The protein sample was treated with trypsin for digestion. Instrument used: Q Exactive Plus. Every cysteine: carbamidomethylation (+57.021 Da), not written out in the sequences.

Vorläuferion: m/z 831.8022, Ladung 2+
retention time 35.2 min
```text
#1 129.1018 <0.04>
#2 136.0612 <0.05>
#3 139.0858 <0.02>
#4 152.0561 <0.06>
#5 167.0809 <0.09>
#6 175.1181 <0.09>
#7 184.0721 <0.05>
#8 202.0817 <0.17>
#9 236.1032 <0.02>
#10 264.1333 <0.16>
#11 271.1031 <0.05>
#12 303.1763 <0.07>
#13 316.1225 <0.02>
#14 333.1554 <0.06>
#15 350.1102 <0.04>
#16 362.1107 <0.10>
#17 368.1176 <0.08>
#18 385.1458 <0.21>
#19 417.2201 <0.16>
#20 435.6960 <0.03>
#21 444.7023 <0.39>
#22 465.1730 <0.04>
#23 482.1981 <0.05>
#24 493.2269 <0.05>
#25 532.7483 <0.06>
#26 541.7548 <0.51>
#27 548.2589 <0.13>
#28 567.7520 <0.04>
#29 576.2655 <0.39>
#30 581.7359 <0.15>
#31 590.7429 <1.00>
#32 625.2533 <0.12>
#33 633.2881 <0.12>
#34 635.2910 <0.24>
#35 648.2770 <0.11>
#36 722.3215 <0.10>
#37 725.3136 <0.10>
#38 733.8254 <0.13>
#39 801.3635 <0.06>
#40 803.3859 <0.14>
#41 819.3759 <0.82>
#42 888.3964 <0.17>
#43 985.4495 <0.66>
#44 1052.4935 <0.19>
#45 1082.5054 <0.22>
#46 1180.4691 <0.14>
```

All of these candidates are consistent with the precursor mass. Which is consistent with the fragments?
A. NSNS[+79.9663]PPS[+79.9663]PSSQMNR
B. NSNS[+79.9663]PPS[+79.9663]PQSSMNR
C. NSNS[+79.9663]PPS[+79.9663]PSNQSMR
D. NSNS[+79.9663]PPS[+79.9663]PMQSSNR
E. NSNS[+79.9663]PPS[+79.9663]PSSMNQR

E
b and y ions matched: 9 for A, 7 for B, 8 for C, 7 for D and 11 for E.

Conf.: secure, 99%
Explained peaks:
- 175.1181: y_1
- 184.0721: b_2-H2O
- 202.0817: b_2
- 303.1763: y_2
- 316.1225: b_3
- 362.1107: internal-S[+79.9663]PP
- 385.1458: b_4-H3PO4
- 417.2201: y_3
- 444.7023: y_8-H3PO4++
- 482.1981: b_5-H3PO4
- 493.2269: y_9-H3PO4++
- 541.7548: y_10-H3PO4++
- 548.2589: y_4
- 581.7359: y_10-H2O++
- 590.7429: y_10++
- 625.2533: y_11-H3PO4++
- 635.2910: y_5
- 722.3215: y_6
- 801.3635: y_7-H2O
- 819.3759: y_7
- 888.3964: y_8-H3PO4
- 985.4495: y_9-H3PO4
- 1082.5054: y_10-H3PO4
- 1180.4691: y_10